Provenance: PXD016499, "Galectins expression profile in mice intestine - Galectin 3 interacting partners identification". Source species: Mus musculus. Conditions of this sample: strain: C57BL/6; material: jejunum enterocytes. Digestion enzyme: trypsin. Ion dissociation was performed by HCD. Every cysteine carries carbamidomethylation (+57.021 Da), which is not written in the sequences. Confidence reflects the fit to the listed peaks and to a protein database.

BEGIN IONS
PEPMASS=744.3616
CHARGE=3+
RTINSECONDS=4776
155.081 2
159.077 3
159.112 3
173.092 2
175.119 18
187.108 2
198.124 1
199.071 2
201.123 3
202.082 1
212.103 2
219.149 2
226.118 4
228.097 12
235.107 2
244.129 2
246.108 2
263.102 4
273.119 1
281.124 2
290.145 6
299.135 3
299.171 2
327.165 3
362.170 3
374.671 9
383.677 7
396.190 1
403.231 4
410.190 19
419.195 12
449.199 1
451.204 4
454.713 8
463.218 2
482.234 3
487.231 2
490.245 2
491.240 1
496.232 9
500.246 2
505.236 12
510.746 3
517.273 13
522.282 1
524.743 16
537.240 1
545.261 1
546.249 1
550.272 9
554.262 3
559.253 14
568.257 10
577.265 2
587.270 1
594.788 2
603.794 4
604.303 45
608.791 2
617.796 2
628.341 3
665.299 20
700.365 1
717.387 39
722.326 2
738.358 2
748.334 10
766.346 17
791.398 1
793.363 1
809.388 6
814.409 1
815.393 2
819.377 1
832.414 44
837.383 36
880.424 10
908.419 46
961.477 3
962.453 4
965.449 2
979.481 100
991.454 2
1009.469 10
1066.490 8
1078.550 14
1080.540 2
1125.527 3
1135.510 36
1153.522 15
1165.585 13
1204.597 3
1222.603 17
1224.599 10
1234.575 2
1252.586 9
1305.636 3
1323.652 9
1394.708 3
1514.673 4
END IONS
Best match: no confident match
Observed mass: 2230.063 Da